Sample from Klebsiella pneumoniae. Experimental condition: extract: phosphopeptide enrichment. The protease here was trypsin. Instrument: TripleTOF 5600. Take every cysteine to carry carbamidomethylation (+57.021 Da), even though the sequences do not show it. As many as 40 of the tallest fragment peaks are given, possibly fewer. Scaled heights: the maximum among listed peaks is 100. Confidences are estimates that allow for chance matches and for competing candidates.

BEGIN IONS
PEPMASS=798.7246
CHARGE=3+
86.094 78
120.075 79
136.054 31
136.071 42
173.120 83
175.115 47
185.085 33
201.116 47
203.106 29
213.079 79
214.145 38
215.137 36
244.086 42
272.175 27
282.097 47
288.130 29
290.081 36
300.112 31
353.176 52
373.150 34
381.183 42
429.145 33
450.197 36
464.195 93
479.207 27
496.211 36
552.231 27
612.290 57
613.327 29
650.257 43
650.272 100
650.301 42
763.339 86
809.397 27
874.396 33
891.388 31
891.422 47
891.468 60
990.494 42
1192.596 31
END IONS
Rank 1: SIPDSVNVNEFTTVQIWCER
Match probability: 90%
PTMs: only the fixed ones | Formula: C104H160N28O35S | Calculated mass: 2393.1322 Da | Matched intensity: 19% | Cleavages seen: 5 of 19 | Order not fixed by the main ion series: S1-F11, Q15-I16, C18-R20
Labelled peaks: 464.195 is y3, 650.272 is y4, 891.422 is y6, 990.494 is y7, 1192.596 is y9, 874.396 is y6-NH3